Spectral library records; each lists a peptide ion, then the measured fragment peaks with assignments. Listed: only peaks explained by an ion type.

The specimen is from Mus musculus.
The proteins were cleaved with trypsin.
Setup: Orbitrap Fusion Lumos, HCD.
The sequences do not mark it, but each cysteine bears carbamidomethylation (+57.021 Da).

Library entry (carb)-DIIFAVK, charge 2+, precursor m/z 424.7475
(120.081) 12.2 <immonium F>
(129.102) 13.3 <y1-H2O+>
(130.087) 7.6 <y1-NH3+>
(131.045) 19.3 <a1+>
(147.112) 32.6 <y1+>
(159.040) 25.6 <b1+>
(219.113) 23.7 <FA internal>
(233.165) 11.5 <IF-CO internal>
(246.181) 38.7 <y2+>
(261.160) 20.4 <IF internal>
(272.124) 26.6 <b2+>
(317.217) 33.9 <y3+>
(318.183) 6.9 <FAV internal>
(332.198) 47.5 <IFA internal>
(385.205) 6.6 <b3+>
(431.267) 7.0 <IFAV internal>
(464.288) 79.2 <y4+>
(577.370) 100.0 <y5+>
(690.448) 27.5 <y6+>
ID confidence: 0.90